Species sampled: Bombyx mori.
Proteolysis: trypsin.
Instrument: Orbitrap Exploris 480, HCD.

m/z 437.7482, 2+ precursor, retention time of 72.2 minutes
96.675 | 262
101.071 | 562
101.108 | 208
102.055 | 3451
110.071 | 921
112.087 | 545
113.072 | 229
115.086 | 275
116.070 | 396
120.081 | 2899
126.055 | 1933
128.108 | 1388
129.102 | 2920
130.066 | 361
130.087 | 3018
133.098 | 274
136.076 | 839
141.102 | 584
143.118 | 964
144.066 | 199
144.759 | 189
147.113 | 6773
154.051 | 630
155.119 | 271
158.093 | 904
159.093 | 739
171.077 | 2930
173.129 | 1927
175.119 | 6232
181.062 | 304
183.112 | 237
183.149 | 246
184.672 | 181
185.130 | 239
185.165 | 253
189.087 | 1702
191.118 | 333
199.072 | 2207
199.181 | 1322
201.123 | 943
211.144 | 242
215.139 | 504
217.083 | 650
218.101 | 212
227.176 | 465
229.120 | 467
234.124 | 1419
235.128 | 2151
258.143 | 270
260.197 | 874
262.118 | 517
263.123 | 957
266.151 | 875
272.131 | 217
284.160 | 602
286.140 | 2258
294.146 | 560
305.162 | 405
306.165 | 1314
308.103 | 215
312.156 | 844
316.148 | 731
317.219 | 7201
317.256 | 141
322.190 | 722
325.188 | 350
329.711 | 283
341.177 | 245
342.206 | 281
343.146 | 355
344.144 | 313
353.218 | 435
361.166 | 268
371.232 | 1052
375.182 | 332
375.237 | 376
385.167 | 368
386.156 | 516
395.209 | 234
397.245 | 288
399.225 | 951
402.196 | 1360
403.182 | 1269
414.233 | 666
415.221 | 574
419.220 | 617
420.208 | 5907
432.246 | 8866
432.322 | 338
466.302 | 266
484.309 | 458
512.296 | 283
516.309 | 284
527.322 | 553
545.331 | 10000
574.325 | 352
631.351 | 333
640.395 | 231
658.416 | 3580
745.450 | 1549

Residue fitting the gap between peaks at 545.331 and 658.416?
gap=113.085; residue=leucine or isoleucine (L/I); residue mass=113.084

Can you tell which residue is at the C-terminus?
Lysine [K].

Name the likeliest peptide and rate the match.
ESLLDGIK, probability 99%

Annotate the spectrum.
immonium K	101.108
a1	102.055
y1-H2O	129.102
y1-NH3	130.087
y1	147.113
int SL-CO	173.129
int SL-H2O	183.112
a2	189.087
b2-H2O	199.072
int LL-CO	199.181
int SL	201.123
b2	217.083
int LL	227.176
int LD	229.120
y2	260.197
int LDG	286.140
b3-H2O	312.156
y3	317.219
y6++	329.711
int LLD	342.206
int LLDG	399.225
y4-H2O	414.233
y4-NH3	415.221
y4	432.246
y5-H2O	527.322
y5	545.331
y6	658.416
y7	745.450